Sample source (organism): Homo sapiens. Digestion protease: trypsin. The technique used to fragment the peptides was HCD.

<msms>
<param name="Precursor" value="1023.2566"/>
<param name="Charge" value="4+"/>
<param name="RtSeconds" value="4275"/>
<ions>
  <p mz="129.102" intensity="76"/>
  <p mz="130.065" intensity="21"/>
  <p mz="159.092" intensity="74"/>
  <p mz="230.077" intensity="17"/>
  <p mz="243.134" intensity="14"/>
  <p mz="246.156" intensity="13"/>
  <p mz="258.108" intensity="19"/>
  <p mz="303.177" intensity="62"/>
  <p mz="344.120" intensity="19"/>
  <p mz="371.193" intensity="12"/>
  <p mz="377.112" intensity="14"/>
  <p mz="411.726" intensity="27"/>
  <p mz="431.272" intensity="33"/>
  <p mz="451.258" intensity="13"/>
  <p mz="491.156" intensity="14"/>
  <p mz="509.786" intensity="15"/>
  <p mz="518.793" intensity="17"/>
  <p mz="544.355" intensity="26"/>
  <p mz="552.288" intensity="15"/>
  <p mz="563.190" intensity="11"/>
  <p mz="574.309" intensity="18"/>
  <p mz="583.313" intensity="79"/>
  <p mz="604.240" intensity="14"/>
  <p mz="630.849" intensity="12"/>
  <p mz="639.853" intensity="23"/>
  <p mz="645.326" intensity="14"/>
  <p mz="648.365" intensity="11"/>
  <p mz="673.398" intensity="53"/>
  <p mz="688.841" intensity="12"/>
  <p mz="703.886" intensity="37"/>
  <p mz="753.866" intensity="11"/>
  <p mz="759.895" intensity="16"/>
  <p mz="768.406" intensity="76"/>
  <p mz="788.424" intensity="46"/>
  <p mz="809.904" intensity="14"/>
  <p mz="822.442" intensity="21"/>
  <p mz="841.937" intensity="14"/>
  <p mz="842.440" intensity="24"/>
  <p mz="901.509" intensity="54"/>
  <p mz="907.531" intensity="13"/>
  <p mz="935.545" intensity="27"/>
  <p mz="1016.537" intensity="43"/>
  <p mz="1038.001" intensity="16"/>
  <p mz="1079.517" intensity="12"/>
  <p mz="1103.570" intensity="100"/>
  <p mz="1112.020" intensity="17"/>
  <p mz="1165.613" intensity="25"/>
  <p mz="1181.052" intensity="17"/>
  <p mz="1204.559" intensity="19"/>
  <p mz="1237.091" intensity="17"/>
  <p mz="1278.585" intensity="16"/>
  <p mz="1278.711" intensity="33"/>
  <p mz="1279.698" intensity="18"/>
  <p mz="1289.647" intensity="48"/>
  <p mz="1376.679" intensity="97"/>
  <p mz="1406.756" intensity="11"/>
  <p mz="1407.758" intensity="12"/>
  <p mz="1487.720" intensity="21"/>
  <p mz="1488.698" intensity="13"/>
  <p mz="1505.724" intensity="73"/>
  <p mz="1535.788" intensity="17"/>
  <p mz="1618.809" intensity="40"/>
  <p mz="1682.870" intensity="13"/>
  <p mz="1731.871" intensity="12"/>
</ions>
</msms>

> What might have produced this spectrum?
KIENISHLTELQEFWM[Oxidation]NDNLLESWSDLDELKGAR
ID confidence: confident

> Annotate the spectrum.
m/z 246.156: y2
m/z 303.177: y3
m/z 431.272: y4
m/z 544.355: y5
m/z 673.398: y6
m/z 788.424: y7
m/z 901.509: y8
m/z 451.258: y8++
m/z 1016.537: y9
m/z 1103.570: y10
m/z 552.288: y10++
m/z 1289.647: y11
m/z 645.326: y11++
m/z 1376.679: y12
m/z 688.841: y12++
m/z 1505.724: y13
m/z 1618.809: y14
m/z 809.904: y14++
m/z 1038.001: y18++
m/z 1204.559: y20++
m/z 822.442: b7
m/z 411.726: b7++
m/z 518.793: b9++
m/z 1165.613: b10
m/z 583.313: b10++
m/z 1278.711: b11
m/z 639.853: b11++
m/z 1406.756: b12
m/z 703.886: b12++
m/z 1535.788: b13
m/z 768.406: b13++
m/z 1682.870: b14
m/z 841.937: b14++
m/z 1487.720: y13-H2O
m/z 1488.698: y13-NH3
m/z 509.786: b9-H2O++
m/z 574.309: b10-H2O++
m/z 630.849: b11-H2O++
m/z 759.895: b13-NH3++
m/z 230.077: ND internal
m/z 243.134: IE internal
m/z 258.108: QE internal
m/z 344.120: NDN internal
m/z 371.193: ELQ internal
m/z 377.112: M[Oxidation]ND internal
m/z 491.156: M[Oxidation]NDN internal
m/z 563.190: WM[Oxidation]ND internal
m/z 159.092: immonium W
m/z 842.440: b14++ iso1
m/z 1407.758: b12 iso1

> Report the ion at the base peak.
The signal at m/z 1103.570 corresponds to y10, namely the last 10 residues (SDLDELKGAR), charge 1+.

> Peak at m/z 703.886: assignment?
The peak at m/z 703.886 belongs to b12++, i.e. the first 12 residues (KIENISHLTELQ), charge 2+.

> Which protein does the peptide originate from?
Protein phosphatase 1 regulatory subunit 7 (PPP1R7, Q15435), residues 288 to 321.

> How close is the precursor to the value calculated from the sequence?
The error is +4.5 ppm relative to the theoretical m/z of 1023.2520.